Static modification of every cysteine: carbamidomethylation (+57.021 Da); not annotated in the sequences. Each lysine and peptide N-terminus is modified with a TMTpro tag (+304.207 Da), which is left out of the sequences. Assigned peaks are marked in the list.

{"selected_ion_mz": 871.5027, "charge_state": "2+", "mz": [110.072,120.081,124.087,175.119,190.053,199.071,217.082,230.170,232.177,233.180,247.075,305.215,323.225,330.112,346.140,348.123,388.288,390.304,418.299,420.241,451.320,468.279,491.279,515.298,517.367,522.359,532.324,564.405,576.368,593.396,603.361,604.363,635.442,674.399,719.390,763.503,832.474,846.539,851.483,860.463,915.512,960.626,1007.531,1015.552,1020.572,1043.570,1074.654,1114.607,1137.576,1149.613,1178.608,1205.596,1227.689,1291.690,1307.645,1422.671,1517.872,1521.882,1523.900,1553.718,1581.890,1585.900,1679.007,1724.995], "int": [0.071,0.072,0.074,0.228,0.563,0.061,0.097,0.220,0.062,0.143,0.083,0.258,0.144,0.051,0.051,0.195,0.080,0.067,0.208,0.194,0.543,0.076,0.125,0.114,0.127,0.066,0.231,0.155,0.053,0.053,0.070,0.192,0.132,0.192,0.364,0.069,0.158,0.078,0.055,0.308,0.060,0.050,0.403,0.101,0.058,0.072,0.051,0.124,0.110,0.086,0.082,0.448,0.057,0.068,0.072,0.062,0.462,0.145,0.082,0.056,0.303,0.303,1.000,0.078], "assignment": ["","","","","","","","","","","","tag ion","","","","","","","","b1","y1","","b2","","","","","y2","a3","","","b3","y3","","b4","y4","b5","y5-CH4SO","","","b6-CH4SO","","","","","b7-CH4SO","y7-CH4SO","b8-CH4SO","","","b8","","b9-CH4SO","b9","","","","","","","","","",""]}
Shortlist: {"DAIDLM[+15.9949]QALK": "very strong, 99%"}
Modifications: oxidation on M6 | Formula: C64[13C]14H134N14[15N]4O23S | Theoretical neutral mass: 1740.9941 Da | Intensity explained: 27% | Bonds covered: 9 of 9 | Protein: Valacyclovir hydrolase isoform X1 (BPHL, A0A9F2KVY8) | Location: 120-129 | Neutral mass: 1740.991 Da | Order taken from the database: none

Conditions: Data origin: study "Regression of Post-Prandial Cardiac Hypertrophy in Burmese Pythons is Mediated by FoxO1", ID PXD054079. In terms of species, the sample is from Python bivittatus. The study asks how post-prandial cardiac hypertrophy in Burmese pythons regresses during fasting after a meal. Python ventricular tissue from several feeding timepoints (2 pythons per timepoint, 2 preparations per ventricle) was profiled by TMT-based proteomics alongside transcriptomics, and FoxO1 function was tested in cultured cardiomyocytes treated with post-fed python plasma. Sample details: material: heart ventricle tissue; mixed: pooled feeding timepoints (TMT multiplex). The protease used was trypsin. Acquisition instrument: Q Exactive HF-X. Where isotope peaks gave a fragment's charge, it was converted to its singly charged m/z.